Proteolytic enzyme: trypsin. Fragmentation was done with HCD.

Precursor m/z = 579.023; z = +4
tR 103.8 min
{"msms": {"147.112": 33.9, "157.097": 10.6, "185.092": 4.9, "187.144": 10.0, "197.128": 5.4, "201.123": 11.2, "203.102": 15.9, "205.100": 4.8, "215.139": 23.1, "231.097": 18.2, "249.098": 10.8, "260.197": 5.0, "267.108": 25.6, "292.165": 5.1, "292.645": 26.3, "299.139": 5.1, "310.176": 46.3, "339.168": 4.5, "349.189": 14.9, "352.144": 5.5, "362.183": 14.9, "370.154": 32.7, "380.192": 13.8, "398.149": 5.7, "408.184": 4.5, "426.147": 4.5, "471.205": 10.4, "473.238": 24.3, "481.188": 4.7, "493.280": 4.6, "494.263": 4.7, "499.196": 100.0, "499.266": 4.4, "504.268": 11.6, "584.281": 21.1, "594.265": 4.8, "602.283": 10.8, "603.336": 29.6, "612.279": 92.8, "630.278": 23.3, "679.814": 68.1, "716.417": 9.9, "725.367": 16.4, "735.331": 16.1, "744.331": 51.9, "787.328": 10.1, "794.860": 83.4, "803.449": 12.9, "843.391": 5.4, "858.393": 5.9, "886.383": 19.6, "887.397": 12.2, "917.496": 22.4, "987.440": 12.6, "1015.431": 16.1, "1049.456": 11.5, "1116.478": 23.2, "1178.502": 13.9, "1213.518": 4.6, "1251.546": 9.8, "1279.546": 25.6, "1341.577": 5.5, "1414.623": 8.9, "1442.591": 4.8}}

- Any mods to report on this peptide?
  No, none.

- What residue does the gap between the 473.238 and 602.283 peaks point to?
  For a gap of 129.045, the match is glutamate (E), with residue mass 129.043.

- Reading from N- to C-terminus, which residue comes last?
  Lysine, i.e. K.

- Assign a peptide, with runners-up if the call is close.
  TMHEIITEVERNEEEYYK
Posterior probability: 99%

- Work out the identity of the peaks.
  b4 at 499.196, b5 at 612.279, y12^2 at 794.860, y10^2 at 679.814, y11^2 at 744.331, y2 at 310.176, y1 at 147.112, b3 at 370.154, int. HE at 267.108, y3 at 473.238, y9^2 at 630.278, int. IT at 215.139, a5 at 584.281, int. TE at 231.097, b6 at 725.367, y11-18^2 at 735.331, int. TE-28 at 203.102, int. HEI-18 at 362.183, int. HEI at 380.192, y4 at 602.283, int. HE-18 at 249.098, a4 at 471.205, int. IT-28 at 187.144, int. MHE at 398.149, b3-18 at 352.144, int. IT-18 at 197.128, y2-18 at 292.165, a2 at 205.100, b5-18 at 594.265, b4-18 at 481.188, int. HEII at 493.280